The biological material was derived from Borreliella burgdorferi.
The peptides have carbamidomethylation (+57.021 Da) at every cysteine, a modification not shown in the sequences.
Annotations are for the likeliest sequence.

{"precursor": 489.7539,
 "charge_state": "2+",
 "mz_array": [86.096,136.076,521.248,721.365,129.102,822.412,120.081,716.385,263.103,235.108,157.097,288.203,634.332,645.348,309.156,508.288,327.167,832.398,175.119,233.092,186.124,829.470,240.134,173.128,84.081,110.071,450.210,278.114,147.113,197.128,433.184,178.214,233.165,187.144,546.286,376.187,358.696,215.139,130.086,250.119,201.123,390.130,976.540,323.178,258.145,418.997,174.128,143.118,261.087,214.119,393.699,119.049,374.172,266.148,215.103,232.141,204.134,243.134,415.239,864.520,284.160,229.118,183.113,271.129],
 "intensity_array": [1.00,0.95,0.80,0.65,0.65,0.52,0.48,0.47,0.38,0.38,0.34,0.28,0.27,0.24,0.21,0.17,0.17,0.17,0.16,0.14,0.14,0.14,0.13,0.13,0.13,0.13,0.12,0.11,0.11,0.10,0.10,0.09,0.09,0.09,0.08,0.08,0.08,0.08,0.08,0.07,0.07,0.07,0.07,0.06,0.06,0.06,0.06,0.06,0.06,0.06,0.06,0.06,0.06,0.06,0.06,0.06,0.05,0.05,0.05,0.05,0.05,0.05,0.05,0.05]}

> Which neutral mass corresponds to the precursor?
977.493 Da, where the mass equals 2 times (m/z − 1.00728).

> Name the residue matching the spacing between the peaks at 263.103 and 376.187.
They sit 113.084 apart, and that matches leucine or isoleucine (L/I) (residue mass 113.084).

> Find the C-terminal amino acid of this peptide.
Lysine (K)

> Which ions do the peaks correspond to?
y_1+ +K 147.113, y_5+ 546.286, y_7+ +IG 716.385, y_7++ 358.696, b_2+ +(+42.01)-GY 263.103, b_3+ +I 376.187, b_8+ 832.398, y_1-H2O+ 129.102, y_1-NH3+ 130.086, a_2+ 235.108, immonium K-NH3 84.081, immonium L/I 86.096, immonium Y 136.076

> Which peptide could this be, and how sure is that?
(+42.01)-GYIGGDNLK - strong, 90%

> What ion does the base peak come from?
m/z 86.096 = immonium L/I; the immonium ion of leucine or isoleucine.

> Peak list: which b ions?
b2, b3 and b8.